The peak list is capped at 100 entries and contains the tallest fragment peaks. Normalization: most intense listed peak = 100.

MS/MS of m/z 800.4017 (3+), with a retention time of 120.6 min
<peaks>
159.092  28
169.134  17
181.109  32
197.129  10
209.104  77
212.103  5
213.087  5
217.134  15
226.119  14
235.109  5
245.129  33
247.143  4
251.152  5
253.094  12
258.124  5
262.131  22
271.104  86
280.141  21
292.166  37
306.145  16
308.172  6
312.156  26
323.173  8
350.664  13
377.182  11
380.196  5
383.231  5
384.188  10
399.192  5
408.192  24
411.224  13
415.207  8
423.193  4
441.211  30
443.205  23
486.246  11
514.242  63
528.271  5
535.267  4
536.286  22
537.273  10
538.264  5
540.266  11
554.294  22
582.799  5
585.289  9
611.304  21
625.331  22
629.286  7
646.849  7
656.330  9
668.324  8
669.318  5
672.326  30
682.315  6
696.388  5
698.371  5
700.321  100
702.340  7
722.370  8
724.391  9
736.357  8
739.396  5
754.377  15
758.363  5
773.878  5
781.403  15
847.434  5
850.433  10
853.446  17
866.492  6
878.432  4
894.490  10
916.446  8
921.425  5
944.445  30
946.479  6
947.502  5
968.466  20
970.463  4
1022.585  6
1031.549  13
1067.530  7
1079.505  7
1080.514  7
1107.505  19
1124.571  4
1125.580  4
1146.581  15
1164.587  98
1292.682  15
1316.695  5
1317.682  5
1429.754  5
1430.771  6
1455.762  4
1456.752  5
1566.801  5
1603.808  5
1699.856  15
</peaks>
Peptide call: HAAYAWPFYKPVDVEALGLHD
Confidence: 99%
Backbone bonds with an ion: 18 of 20
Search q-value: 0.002
Organism: Homo sapiens
Measured neutral mass: 2398.183 Da
Order not shown by the fragments: H1-A2, H20-D21
Fragment annotation: 700.321 = b6+; 1164.587 = y11+; 271.104 = y2+; 209.104 = b2+; 514.242 = b5+; 292.166 = int(YK); 245.129 = int(PF); 181.109 = a2+; 441.211 = y4+; 944.445 = b8+; 672.326 = a6+; 159.092 = imm W; 312.156 = int(PVD); 408.192 = int(PFY); 443.205 = b4+; 554.294 = y5+; 536.286 = y5-H2O+; 262.131 = b3-H2O+; 625.331 = y6+; 280.141 = b3+; 611.304 = int(PVDVEA); 968.466 = y9+; 1107.505 = b9+; 169.134 = int(PV-CO); 853.446 = y8+; 306.145 = int(AAY); 217.134 = int(PF-CO); 1699.856 = y15+; 1146.581 = y11-H2O+; 1292.682 = y12+; 754.377 = y7+; 350.664 = b6++; 411.224 = int(PVDV); 253.094 = y2-H2O+; 486.246 = a5+; 377.182 = int(AAYA); 540.266 = int(PVDVE); 850.433 = y15++; 384.188 = y3+; 197.129 = int(PV); 736.357 = y7-H2O+; 916.446 = a8+; 415.207 = a4+; 1080.514 = a9+ iso1; 646.849 = y12++; 1067.530 = y10+; 1079.505 = a9+; 682.315 = b6-H2O+; 308.172 = int(GLH); 235.109 = int(AY); 582.799 = y11++; 399.192 = b7++; 212.103 = y4-H2O++; 258.124 = int(AW); 773.878 = b13++; 251.152 = int(LH); 1455.762 = y13+; 1124.571 = b20-H2O++

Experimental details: Source species: Homo sapiens. Sample details: strain: HEK293T; material: Myc-BRD4 immunoprecipitate gel band; genotype: overexpression of Myc-BRD4. Protease for the digest: trypsin. Spectra were acquired by HCD fragmentation; the instrument was Orbitrap Fusion Lumos.